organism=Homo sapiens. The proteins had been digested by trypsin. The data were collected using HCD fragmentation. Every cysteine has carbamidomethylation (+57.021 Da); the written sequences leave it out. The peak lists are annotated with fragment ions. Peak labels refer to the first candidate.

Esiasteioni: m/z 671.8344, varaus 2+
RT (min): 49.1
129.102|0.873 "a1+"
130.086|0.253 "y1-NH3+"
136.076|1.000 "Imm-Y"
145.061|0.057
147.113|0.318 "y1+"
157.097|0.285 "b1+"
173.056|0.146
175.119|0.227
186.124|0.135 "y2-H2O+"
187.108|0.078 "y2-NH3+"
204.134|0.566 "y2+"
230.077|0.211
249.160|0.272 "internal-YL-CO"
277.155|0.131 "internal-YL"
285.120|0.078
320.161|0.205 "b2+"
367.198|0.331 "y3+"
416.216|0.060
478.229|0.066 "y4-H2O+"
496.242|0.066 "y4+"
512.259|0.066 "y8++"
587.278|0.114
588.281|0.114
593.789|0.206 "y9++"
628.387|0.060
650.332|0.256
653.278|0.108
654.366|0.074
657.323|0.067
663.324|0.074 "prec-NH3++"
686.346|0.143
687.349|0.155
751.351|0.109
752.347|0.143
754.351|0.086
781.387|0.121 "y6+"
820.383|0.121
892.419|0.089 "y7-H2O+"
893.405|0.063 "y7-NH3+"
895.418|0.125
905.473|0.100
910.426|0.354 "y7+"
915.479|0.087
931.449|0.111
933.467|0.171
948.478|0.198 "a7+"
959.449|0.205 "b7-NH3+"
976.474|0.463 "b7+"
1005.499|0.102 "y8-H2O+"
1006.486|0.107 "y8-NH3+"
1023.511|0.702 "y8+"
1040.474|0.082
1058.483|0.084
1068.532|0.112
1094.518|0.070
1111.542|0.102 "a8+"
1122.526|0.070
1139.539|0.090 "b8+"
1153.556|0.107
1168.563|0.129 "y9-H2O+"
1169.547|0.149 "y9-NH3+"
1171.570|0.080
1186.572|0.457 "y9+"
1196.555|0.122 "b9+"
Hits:
1) (+43.01)-LYLEREEYGK: confident
Modified residues: carbamylation on the N-terminus; Formula: C60H91N15O20; Mass error: -1.7 ppm; Intensity explained: 70%; Backbone bonds with an ion: 8 of 9; Organism: Homo sapiens